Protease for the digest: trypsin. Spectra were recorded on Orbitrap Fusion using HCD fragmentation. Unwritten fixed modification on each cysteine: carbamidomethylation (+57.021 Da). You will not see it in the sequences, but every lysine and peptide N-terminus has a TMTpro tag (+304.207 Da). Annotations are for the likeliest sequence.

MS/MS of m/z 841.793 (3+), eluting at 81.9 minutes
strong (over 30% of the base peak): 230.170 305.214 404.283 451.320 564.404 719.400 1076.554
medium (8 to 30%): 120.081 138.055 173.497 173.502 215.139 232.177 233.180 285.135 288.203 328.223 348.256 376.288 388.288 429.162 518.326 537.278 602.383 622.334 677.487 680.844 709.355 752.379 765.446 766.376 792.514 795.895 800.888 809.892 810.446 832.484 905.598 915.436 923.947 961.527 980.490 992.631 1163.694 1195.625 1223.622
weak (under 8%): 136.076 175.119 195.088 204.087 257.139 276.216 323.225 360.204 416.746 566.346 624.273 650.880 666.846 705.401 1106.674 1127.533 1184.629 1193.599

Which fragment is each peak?
y(1)+ +K = 451.320; y(2)+ +L = 564.404; y(3)+ +L = 677.487; y(4)+ +D = 792.514; y(5)+ +I = 905.598; y(6)+ +S = 992.631; y(7)+ +N = 1106.674; y(8)+ +G = 1163.694; y(9)++ +H = 650.880; b(1)+ +V = 404.283; b(2)+ +N = 518.326; b(4)+ +SN = 719.400; b(5)+ +L = 832.484; b(6)+ +E = 961.527; b(7)+ +D = 1076.554; b(8)+ +F = 1223.622; b(9)++ +H = 680.844; b(10)++ +G = 709.355; b(11)++ +N = 766.376; b(12)++ +S = 809.892; b(14)++ +ID = 923.947; b(15)++ +L = 980.490; b(12)-H2O++ = 800.888; b(14)-NH3++ = 915.436; a(1)+ = 376.288; a(8)+ = 1195.625; int HG = 195.088; int FH-CO = 257.139; int FH = 285.135; F immonium = 120.081; intact tag = 305.214

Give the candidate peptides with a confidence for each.
VNSNLEDFHGNSIDLLK (0.99)